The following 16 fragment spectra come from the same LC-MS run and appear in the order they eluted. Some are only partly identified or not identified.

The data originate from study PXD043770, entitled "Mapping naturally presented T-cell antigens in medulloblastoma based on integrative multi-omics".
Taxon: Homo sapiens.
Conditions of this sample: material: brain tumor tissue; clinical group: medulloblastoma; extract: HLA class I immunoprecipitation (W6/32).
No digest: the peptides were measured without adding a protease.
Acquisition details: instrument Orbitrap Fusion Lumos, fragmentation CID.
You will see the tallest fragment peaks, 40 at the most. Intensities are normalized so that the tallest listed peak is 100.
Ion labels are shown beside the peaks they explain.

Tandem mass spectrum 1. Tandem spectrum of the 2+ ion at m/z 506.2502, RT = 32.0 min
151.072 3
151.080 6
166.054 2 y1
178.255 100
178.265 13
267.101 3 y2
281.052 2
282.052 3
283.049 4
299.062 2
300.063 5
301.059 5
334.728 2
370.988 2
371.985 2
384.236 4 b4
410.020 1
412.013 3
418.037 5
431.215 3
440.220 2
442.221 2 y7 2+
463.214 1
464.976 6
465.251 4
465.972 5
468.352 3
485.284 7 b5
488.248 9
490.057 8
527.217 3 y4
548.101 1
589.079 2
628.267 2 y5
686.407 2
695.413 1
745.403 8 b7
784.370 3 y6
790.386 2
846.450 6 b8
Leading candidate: GAVRTPYTM(+15.99) - 99%
Share of listed intensity explained: 16% | Observed mass: 1010.486 Da | Order not shown by the fragments: G1-A2, P6-Y7

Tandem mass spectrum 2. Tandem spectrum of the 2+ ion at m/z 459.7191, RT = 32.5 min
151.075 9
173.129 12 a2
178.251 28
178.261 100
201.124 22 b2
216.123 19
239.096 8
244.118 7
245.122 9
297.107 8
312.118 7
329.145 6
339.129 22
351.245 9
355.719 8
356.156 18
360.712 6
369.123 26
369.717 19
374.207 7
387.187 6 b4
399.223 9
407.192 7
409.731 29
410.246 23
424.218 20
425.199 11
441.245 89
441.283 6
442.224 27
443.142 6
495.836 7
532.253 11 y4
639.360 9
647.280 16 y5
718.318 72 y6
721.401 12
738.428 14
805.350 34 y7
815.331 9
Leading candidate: ISADTHQF - 98%
Share of listed intensity explained: 23% | Observed mass: 917.424 Da | Order not shown by the fragments: T5-F8

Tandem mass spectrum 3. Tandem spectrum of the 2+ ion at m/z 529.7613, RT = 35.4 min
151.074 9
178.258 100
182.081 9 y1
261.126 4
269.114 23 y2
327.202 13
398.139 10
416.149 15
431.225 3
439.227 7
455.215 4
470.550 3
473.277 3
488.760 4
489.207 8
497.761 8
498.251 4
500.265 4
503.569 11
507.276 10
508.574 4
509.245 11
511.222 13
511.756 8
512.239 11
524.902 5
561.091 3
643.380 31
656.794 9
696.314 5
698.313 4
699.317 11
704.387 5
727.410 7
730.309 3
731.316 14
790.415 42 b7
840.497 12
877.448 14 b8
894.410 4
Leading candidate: QTQSVVFSY - 35%; M(+15.99)IKKSGESY - 5%
Observed mass: 1057.508 Da

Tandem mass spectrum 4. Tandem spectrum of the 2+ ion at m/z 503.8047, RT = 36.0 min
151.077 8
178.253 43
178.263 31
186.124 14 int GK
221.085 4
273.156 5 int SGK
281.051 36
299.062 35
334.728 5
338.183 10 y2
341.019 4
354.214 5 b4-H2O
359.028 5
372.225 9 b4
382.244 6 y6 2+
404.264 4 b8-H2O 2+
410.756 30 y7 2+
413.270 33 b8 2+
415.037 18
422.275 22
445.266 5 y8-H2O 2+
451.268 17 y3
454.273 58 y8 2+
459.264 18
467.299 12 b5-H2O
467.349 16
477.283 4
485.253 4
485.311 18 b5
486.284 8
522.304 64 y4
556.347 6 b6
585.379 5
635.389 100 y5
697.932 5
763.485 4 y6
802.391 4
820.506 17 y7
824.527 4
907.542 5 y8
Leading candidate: VSGKLALRY - 99%
Share of listed intensity explained: 60% | Observed mass: 1005.595 Da | Order not shown by the fragments: none

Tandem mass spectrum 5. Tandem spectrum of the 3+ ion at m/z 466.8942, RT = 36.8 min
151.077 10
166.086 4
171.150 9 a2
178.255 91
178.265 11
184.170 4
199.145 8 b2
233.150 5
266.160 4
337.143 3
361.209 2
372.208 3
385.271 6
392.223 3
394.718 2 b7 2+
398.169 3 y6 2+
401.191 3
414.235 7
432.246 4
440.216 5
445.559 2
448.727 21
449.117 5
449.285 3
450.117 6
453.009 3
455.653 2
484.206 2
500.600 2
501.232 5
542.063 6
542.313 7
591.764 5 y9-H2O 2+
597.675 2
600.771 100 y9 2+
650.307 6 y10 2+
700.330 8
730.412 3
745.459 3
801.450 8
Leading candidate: VVYKNPSEYHY - 90%
Share of listed intensity explained: 35% | Observed mass: 1397.661 Da | Order not shown by the fragments: Y3-N5, P6-S7, E8-Y11

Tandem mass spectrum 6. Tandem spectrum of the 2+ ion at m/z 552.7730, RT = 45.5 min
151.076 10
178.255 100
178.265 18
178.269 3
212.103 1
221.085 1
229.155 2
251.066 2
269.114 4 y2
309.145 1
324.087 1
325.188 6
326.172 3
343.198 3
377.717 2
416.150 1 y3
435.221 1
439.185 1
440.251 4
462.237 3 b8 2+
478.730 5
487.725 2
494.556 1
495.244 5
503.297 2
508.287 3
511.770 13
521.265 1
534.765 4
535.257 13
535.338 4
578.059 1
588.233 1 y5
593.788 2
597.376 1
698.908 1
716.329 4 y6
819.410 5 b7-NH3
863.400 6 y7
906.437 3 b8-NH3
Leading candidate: QLFKATM(+15.99)SY - 90%
Share of listed intensity explained: 11% | Observed mass: 1103.531 Da | Order not shown by the fragments: Q1-L2, A5-T6

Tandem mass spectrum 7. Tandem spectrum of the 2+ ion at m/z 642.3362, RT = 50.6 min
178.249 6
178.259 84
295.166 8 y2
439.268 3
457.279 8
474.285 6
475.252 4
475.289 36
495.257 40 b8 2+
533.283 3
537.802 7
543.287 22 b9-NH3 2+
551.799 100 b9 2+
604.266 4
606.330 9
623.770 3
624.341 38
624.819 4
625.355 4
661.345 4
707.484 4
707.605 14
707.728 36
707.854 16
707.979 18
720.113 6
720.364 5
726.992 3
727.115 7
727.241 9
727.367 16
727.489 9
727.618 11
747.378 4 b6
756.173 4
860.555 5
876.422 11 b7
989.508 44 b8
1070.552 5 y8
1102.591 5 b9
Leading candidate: NVQKNYELLY - 99%
Share of listed intensity explained: 38% | Observed mass: 1282.658 Da | Order not shown by the fragments: N1-V2, Q3-Y6

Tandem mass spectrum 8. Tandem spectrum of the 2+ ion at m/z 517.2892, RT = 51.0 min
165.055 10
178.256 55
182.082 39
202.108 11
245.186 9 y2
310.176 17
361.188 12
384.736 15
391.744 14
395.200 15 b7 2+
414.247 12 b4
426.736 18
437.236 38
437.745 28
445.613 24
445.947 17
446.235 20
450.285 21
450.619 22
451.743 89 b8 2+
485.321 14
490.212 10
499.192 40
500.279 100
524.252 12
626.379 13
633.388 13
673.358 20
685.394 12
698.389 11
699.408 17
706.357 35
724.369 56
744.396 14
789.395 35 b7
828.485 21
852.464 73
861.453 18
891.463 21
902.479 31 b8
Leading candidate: RSAVVEM(+15.99)LI - 55%; GRTVLDM(+15.99)LI - 30%
Observed mass: 1032.564 Da
Looks chimeric with: AAFAYTVKY (2+, m/z 517.27): 182.082 [y1]; 310.176 [y2]; 361.188 [b4]; 524.252 [b5]; 673.358 [y5]; 724.369 [b7]; 744.396 [y6]; 852.464 [b8]; 891.463 [y7]

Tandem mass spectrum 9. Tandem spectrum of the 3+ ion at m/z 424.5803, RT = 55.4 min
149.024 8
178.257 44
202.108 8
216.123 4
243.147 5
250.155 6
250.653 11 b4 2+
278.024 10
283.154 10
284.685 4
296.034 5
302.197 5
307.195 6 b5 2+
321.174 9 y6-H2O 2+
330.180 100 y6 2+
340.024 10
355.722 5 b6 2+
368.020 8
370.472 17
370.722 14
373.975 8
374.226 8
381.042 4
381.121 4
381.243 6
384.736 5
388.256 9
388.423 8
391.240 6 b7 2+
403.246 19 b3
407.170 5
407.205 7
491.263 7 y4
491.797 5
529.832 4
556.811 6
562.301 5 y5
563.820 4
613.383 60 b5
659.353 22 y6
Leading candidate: RFVPLPASAKW - 99%
Share of listed intensity explained: 51% | Observed mass: 1270.719 Da | Order not shown by the fragments: R1-V3, S8-W11

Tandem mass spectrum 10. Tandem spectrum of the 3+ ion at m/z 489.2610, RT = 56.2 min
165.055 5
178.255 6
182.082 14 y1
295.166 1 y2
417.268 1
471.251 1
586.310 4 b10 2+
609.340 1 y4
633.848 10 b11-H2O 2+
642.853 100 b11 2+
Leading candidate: KLLTDDGNKWLY - 90%
Share of listed intensity explained: 91% | Observed mass: 1464.761 Da | Order not shown by the fragments: K1-N8, K9-W10

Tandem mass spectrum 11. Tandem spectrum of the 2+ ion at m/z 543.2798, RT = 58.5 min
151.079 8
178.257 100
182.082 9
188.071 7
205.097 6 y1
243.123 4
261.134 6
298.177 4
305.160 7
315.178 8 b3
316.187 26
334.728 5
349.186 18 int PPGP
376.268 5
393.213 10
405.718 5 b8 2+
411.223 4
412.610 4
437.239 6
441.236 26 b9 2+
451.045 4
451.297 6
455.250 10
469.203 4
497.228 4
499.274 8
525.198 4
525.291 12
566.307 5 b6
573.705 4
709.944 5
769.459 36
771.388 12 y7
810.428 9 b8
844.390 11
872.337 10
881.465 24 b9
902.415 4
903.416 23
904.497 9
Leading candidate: RSAPPGPFAW - 90%
Share of listed intensity explained: 24% | Observed mass: 1084.545 Da | Order not shown by the fragments: R1-A3, P4-G6, P7-F8

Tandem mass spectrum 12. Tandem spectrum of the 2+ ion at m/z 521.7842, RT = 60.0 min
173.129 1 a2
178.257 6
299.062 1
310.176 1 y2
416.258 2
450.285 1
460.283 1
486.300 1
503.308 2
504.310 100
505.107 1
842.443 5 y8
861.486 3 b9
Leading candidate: SIGSALGFKY - 90%
Share of listed intensity explained: 8% | Observed mass: 1041.554 Da | Order not shown by the fragments: S1-I2, G3-F8

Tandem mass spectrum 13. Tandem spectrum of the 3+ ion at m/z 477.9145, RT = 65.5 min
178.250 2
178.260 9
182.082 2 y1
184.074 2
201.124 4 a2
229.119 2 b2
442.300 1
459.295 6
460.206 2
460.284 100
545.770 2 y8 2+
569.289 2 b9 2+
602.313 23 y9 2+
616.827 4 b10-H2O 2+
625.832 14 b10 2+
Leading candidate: DLLREPEHFLY - 90%
Share of listed intensity explained: 30% | Observed mass: 1430.722 Da | Order not shown by the fragments: D1-L2, R4-F9

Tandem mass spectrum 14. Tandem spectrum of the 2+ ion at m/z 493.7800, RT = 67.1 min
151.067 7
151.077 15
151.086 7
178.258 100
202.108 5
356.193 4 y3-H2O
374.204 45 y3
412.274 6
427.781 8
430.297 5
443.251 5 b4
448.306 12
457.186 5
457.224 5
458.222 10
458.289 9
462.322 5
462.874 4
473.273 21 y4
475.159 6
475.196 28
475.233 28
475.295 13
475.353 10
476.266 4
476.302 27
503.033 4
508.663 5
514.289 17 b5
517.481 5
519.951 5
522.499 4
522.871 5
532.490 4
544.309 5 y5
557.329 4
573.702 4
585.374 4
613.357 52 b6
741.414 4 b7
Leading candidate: SEILAVQNL - 99%
Share of listed intensity explained: 30% | Observed mass: 985.545 Da | Order not shown by the fragments: S1-L4, N8-L9

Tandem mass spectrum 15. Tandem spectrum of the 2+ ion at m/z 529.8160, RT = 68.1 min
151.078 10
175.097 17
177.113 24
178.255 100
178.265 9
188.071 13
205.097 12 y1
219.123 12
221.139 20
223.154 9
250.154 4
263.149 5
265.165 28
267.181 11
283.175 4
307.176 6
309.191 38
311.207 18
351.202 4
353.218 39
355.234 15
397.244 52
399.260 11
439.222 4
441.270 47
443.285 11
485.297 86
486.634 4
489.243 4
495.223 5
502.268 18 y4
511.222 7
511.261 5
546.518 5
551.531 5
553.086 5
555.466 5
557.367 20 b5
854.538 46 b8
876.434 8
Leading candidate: KTLTLPTVW - 85%
Share of listed intensity explained: 13% | Observed mass: 1057.617 Da | Order not shown by the fragments: K1-L5, P6-V8

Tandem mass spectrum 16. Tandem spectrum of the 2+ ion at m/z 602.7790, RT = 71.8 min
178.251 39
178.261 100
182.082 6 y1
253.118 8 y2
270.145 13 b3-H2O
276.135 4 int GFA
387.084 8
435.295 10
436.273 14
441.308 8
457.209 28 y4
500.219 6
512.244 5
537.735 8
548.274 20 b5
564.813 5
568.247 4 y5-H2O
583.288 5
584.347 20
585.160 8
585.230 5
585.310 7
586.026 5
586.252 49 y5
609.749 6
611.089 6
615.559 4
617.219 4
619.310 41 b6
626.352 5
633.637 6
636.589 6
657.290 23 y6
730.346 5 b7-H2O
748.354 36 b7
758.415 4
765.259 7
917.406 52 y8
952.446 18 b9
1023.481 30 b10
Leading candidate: SSLPYAEGFAY - 99%
Share of listed intensity explained: 53% | Observed mass: 1203.543 Da | Order not shown by the fragments: S1-L3, P4-Y5, G8-F9